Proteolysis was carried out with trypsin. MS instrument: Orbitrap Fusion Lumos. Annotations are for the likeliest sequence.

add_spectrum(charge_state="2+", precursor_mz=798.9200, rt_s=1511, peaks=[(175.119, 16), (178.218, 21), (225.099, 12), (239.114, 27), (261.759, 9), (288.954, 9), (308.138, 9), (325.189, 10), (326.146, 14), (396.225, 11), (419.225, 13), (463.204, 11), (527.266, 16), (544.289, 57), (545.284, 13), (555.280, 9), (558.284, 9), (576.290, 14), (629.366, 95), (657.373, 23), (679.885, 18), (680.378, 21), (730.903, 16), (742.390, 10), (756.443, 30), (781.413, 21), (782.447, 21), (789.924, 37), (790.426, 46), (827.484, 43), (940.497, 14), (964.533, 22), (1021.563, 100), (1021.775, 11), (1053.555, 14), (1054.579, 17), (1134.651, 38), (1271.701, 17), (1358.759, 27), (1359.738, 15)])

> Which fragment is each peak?
175.119 (y1+) | 544.289 (y5+) | 657.373 (y6+) | 756.443 (y7+) | 827.484 (y8+) | 964.533 (y9+) | 1021.563 (y10+) | 1134.651 (y11+) | 1271.701 (y12+) | 239.114 (b2+) | 326.146 (b3+) | 463.204 (b4+) | 576.290 (b5+) | 1053.555 (b10+) | 527.266 (y5-NH3+) | 308.138 (b3-H2O+) | 558.284 (b5-H2O+) | 789.924 (precursor-H2O++) | 225.099 (internal-SH) | 790.426 (precursor-H2O++ 13C)

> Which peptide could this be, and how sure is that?
HTSHLGHAVLPSNAR (99%)

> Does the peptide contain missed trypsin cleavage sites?
Zero.